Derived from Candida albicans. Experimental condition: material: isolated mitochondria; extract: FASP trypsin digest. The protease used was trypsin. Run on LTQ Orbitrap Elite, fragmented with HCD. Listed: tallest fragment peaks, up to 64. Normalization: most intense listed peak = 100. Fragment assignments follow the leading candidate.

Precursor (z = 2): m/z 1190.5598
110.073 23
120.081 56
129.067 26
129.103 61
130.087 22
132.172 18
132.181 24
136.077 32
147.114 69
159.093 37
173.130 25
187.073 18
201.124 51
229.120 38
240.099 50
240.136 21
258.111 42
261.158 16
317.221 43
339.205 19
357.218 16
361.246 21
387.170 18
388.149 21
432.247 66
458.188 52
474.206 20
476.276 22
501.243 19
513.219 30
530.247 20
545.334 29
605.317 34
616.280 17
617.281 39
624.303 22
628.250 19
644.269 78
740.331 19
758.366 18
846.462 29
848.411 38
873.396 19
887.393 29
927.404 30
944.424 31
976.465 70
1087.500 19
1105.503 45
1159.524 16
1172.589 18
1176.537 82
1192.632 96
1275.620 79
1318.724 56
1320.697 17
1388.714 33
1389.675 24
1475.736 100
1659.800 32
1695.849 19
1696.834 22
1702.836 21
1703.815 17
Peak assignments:
- 120.08: Imm-F
- 129.07: int. GA
- 129.10: y1-H2O
- 130.09: y1-NH3
- 147.11: y1
- 173.13: int. IS-CO
- 187.07: int. GE
- 201.12: int. IS
- 229.12: int. DL
- 240.10: b2-H2O
- 258.11: b2
- 361.25: y3
- 387.17: b3-H2O
- 388.15: b3-NH3
- 474.21: b4-H2O
- 476.28: y4
- 605.32: y5
- 848.41: y7
- 887.39: b8-H2O
- 976.47: y9
- 1087.50: b10-H2O
- 1105.50: b10
- 1159.52: y11-NH3
- 1176.54: y11
- 1275.62: b12
- 1388.71: y13
- 1475.74: y14
- 1702.84: y16
Leading candidate: EQFSGENISIVAEGANEEDLTK 90%
Modifications: none | Formula: C100H158N26O41 | Calculated mass: 2379.1078 Da | Species: Candida albicans | Observed mass: 2379.105 Da | Order not shown by the fragments: E1-Q2, F3-E6, N7-I8, G14-A15, N16-E17, L20-T21